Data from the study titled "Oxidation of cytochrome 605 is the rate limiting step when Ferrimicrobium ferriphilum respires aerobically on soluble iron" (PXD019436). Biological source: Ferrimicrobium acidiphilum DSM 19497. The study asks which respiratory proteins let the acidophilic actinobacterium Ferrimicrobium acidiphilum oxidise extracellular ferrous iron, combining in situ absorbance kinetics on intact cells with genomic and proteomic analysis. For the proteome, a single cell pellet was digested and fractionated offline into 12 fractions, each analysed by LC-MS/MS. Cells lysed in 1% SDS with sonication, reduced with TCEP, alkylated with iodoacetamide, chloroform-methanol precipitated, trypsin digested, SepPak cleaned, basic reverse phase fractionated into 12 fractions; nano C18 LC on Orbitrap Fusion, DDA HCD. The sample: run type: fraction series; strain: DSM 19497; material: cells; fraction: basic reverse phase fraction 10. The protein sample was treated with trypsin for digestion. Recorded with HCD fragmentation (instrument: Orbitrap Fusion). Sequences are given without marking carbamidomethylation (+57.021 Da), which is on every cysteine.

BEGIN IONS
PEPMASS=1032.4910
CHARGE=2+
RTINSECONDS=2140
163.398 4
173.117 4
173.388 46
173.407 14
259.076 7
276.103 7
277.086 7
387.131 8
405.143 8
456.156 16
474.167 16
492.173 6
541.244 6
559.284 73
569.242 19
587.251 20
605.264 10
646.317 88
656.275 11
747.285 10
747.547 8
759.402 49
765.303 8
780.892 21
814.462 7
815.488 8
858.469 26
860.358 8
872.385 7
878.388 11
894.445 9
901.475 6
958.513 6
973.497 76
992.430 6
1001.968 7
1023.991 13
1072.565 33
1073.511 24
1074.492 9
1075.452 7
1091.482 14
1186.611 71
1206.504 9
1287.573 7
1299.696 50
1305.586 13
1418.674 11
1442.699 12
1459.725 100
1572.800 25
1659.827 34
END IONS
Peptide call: EM(ox)QSLCLNVDVLSPTGER
Probability: 99%
PTMs: oxidation on M2
Molecular formula: C84H142N24O32S2
Calculated monoisotopic mass: 2062.9663 Da
Precursor mass error: +0.5 ppm
Cleavages seen: 12 of 17
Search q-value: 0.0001
Observed mass: 2062.967 Da
Assignments: b2-H2O 259.076 | int M(ox)Q 276.103 | b2 277.086 | b3-H2O 387.131 | b3 405.143 | b4-H2O 474.167 | b4 492.173 | y5 559.284 | b5-H2O 587.251 | b5 605.264 | y6 646.317 | b6-H2O 747.285 | y7 759.402 | b6 765.303 | y8 858.469 | b7-H2O 860.358 | b7 878.388 | y16(2+) 894.445 | y9 973.497 | b8 992.430 | prec-NH3(2+) 1023.991 | y10 1072.565 | b9 1091.482 | y11 1186.611 | b10 1206.504 | b11-H2O 1287.573 | y12 1299.696 | b11 1305.586 | b12 1418.674 | y13-NH3 1442.699 | y13 1459.725 | y14 1572.800 | y15 1659.827